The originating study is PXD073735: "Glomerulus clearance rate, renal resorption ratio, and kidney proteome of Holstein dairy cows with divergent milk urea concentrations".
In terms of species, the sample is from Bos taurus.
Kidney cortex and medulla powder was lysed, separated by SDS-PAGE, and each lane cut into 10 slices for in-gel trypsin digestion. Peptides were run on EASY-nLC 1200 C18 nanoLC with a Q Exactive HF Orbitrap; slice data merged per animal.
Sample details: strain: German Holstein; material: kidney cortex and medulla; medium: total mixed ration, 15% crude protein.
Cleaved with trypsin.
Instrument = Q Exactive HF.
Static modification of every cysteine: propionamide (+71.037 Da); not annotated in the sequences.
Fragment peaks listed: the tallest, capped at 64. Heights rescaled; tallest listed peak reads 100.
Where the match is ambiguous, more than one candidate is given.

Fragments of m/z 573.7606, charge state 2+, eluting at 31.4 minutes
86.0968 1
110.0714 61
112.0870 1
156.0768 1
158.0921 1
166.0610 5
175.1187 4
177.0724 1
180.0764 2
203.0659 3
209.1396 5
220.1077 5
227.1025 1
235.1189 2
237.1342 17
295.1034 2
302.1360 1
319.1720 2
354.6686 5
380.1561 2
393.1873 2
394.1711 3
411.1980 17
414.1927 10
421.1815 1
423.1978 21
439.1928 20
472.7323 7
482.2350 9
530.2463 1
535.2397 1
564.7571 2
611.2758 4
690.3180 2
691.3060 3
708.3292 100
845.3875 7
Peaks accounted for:
m/z 708.3292: y6
m/z 110.0714: imm(H)
m/z 423.1978: y7^2
m/z 439.1928: b4
m/z 237.1342: internal-VH
m/z 411.1980: a4
m/z 414.1927: y7-18^2
m/z 482.2350: y4
m/z 472.7323: y8^2
m/z 845.3875: y7
m/z 209.1396: internal-VH-28
m/z 354.6686: y6^2
m/z 175.1187: y1
m/z 611.2758: y5
m/z 203.0659: b2
m/z 691.3060: y6-17
m/z 235.1189: internal-HP
m/z 690.3180: y6-18
m/z 319.1720: y3
m/z 564.7571: precursor-18^2
m/z 302.1360: b3
m/z 530.2463: y9^2
m/z 421.1815: b4-18
m/z 227.1025: internal-PE
m/z 112.0870: imm(R-17)
m/z 158.0921: y1-17
Peptide matches: {"SDVHPEYGSR": "99%"}
Molecular formula: C48H71N15O18 | Error: -3.1 ppm | Bonds covered: 8 of 9 | Neutral mass: 1145.507 Da | Cleavage: one end was not made by the enzyme